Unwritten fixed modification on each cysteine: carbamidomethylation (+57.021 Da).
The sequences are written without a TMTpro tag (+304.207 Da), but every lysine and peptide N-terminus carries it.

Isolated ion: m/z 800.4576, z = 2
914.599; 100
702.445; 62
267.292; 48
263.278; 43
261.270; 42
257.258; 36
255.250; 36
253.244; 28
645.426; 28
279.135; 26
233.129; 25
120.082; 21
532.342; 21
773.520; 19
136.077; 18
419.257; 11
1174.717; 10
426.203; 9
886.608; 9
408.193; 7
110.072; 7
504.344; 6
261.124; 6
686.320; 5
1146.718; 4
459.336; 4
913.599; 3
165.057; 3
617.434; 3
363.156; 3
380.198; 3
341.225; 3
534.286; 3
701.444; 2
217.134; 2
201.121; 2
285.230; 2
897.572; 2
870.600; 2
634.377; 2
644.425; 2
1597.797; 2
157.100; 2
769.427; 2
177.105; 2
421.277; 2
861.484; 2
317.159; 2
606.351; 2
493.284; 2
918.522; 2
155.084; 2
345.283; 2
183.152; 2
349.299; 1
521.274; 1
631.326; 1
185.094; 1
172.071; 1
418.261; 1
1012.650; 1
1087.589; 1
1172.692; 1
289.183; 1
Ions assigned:
y2 279.135
y3 426.203
y5 686.320
b1 419.257
b2 532.342
b3 645.426
b4 702.445
b6 914.599
b8 1174.717
y2-H2O 261.124
y3-H2O 408.193
b6-NH3 897.572
a2 504.344
a3 617.434
a6 886.608
a8 1146.718
internal-IPYF 521.274
immonium F 120.082
immonium Y 136.077
First choice: NIIGVIPYFPY
Certainty: 99%
Other candidates: none close
Modified residues: only the fixed ones | Chemical formula: C74[13C]7H119N13[15N]2O18 | Theoretical neutral mass: 1598.9033 Da | Precursor mass error: -1.7 ppm | Explained intensity: 50% | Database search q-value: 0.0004 | Measured neutral mass: 1598.901 Da

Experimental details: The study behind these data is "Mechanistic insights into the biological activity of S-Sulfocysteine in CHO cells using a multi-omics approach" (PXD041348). The biological material was derived from Cricetulus griseus. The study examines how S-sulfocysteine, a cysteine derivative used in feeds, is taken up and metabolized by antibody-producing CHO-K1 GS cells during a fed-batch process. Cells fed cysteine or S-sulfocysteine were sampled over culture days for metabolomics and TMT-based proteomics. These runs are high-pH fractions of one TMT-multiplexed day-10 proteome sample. Experimental condition: run type: fraction series; strain: CHO-K1 GS; material: cells; extract: tryptic peptides, high pH reversed-phase fraction; fraction: fraction 4. Protein digestion was performed with trypsin. The data come from timsTOF Pro.